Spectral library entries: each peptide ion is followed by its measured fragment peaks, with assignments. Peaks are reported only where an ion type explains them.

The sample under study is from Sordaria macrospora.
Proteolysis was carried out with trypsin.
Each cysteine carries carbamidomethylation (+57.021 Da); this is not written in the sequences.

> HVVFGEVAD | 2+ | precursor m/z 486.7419
> 72.081 100 imm. V
> 84.045 3 imm. E-18
> 88.039 4 imm. D
> 102.055 7 imm. E
> 110.071 15 imm. H
> 116.034 3 y1-18
> 120.081 3 imm. F
> 134.044 37 y1
> 143.118 5 internal VA-28
> 171.112 8 internal VA
> 187.071 8 y2-18
> 205.082 48 y2
> 209.139 14 a2
> 237.134 28 b2
> 286.139 1 y3-18
> 318.192 13 b3-18
> 334.140 3 internal FGE
> 335.171 1 b6^2
> 336.202 18 b3
> 433.207 3 internal VFGE
> 455.277 2 a4
> 483.270 9 b4
> 540.292 11 b5
> 641.339 11 a6
> 651.319 3 b6-18
> 669.334 90 b6
> 740.410 9 a7
> 768.402 22 b7
Confidence: 0.99

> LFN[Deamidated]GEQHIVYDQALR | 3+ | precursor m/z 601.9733
> 136.075 3 imm. Y
> 175.119 11 y1
> 223.155 3 internal HI-28
> 233.165 70 a2
> 251.150 5 internal HI
> 261.160 10 b2
> 266.125 2 internal QH
> 271.174 1 y2-17
> 284.089 1 internal N[Deamidated]GE-18
> 288.203 3 y2
> 302.099 6 internal N[Deamidated]GE
> 359.239 4 y3
> 430.154 2 internal N[Deamidated]GEQ
> 452.190 4 internal GEQH
> 487.299 30 y4
> 557.803 8 y9^2
> 706.354 2 y12-17^2
> 748.361 1 y6-17
> 763.366 3 y13-18^2
> 763.868 6 y13-17^2
> 765.387 50 y6
> 772.379 37 y13^2
> 809.357 1 b7-18
> 827.369 7 b7
> 836.901 3 y14-18^2
> 864.458 100 y7
> 977.542 61 y8
> 1114.598 38 y9
> 1224.647 10 y10-18
> 1428.716 17 y12
> 1690.817 31 y14
Confidence: 0.99

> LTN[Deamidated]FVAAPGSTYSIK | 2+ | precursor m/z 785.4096
> 120.081 12 imm. F
> 129.102 14 y1-18
> 130.086 4 y1-17
> 136.075 12 imm. Y
> 147.113 8 y1
> 155.082 3 internal PG
> 173.129 12 internal SI-28
> 187.144 8 a2
> 197.129 4 b2-18
> 201.124 6 internal SI
> 215.139 9 b2
> 217.081 4 internal TN[Deamidated]
> 219.150 4 internal FV-28
> 235.109 4 internal N[Deamidated]F-28
> 242.150 5 internal VAA
> 247.144 4 internal FV
> 263.102 8 internal N[Deamidated]F
> 312.155 14 b3-18
> 318.182 6 internal FVA
> 330.166 19 b3
> 347.229 4 y3
> 362.171 7 internal N[Deamidated]FV
> 364.151 13 internal TN[Deamidated]F
> 449.239 14 a4
> 463.220 8 internal TN[Deamidated]FV
> 477.235 9 b4
> 506.228 5 internal PGSTY
> 510.293 6 y4
> 852.446 100 y8
> 923.485 39 y9
> 994.522 64 y10
> 1093.589 20 y11
Confidence: 0.99